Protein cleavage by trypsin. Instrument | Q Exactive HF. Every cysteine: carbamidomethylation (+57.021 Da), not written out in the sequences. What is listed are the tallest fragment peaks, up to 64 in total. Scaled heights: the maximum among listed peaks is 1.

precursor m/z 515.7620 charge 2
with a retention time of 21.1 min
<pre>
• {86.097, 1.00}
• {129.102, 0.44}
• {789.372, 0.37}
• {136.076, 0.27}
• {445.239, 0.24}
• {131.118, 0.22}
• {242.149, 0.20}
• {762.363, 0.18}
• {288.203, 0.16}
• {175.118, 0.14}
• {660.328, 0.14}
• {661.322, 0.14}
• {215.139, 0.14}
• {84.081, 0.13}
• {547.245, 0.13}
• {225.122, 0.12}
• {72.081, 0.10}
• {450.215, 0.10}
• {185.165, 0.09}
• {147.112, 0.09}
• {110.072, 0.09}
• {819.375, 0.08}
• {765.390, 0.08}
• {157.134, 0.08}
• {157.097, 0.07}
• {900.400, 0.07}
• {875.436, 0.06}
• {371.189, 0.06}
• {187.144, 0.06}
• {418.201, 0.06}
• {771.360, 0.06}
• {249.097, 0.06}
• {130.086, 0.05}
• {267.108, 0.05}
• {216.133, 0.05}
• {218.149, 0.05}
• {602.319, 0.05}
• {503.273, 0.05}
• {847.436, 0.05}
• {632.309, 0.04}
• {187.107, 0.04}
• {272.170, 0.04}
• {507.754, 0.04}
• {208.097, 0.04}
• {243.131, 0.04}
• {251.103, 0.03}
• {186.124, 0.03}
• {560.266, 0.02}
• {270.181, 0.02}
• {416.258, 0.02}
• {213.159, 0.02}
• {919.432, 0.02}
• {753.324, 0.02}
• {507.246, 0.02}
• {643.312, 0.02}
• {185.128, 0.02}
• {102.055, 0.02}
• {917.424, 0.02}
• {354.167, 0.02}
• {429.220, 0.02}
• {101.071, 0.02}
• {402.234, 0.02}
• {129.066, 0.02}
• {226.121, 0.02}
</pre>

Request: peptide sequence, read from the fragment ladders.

A precursor at m/z 515.7620 with charge 2+ means a neutral mass of 1029.509 Da.

y series, C-terminal residue first, counted from water plus a proton (19.018):
y1 175.118: +156.100 = R
y3 418.201: +243.083 = a gap that may be D + Q, or E + N, or G + W (this step gives no order)
y4 547.245: +129.044 = E
y5 660.328: +113.083 = L/I
y6 789.372: +129.044 = E
y7 917.424: +128.052 = Q
Gap between the last y ion and the whole peptide (MH+): 113.09 = L/I

Beginning at a proton (1.007), read the b ions from the N-terminus:
b2 242.149: +241.142 = a gap that may be L/I + Q (this step gives no order)
b3 371.189: +129.040 = E

Reading, N- to C-terminus: LQELE[243.083 Da]R (unresolved stretches are given as masses). Read L as L or I.

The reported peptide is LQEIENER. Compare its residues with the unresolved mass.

NE weighs 243.086, for the gap of 243.083.
Total: 1029.509 Da calculated, 1029.509 Da from the precursor.

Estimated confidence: near certain
Matched peaks:
* 175.118 = y_1+
* 418.201 = y_3+
* 547.245 = y_4+
* 660.328 = y_5+
* 789.372 = y_6+
* 917.424 = y_7+
* 242.149 = b_2+
* 371.189 = b_3+
* 771.360 = y_6-H2O+
* 900.400 = y_7-NH3+
* 450.215 = y_7-H2O++
* 225.122 = b_2-NH3+
* 354.167 = b_3-NH3+
* 507.246 = parent-NH3++
* 215.139 = internal EI-CO
* 243.131 = internal EI
* 86.097 = immonium L/I
* 101.071 = immonium Q
* 102.055 = immonium E